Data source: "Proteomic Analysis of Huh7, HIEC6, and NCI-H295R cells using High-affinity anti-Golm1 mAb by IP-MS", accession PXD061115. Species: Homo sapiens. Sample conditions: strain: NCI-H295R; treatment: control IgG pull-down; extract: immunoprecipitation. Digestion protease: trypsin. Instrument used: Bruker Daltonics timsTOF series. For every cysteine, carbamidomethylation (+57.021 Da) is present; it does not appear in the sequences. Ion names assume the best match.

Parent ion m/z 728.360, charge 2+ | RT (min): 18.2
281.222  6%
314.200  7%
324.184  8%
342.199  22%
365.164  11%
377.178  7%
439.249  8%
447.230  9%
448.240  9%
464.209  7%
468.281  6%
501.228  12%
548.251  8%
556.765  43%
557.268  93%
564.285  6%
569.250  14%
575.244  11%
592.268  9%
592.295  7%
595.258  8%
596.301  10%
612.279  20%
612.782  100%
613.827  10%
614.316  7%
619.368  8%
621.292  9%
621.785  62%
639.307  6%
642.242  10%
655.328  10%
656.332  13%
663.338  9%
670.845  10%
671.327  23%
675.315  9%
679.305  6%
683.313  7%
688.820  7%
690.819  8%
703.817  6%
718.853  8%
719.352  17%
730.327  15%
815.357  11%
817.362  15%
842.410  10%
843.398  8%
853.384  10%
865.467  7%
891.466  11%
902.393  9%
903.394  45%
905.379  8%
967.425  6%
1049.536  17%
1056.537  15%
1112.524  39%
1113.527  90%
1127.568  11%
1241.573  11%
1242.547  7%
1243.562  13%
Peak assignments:
365.164: y6^2
377.178: y3
464.209: y4
501.228: b5
564.285: y10^2
575.244: y5-NH3
592.268: y5
596.301: b6-H2O
613.827: y11^2
614.316: b6
670.845: y12^2
719.352: precursor-H2O^2
842.410: y7
1056.537: y9
1127.568: y10
Leading candidate: DNVATLLHQSSDR - strong
Modifications: none
Molecular formula: C59H98N20O23
Cleavages seen: 10 of 12
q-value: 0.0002
Protein match: Myosin-10 (MYH10, P35580)
Observed mass: 1454.705 Da
Cleavage: one end was not made by the enzyme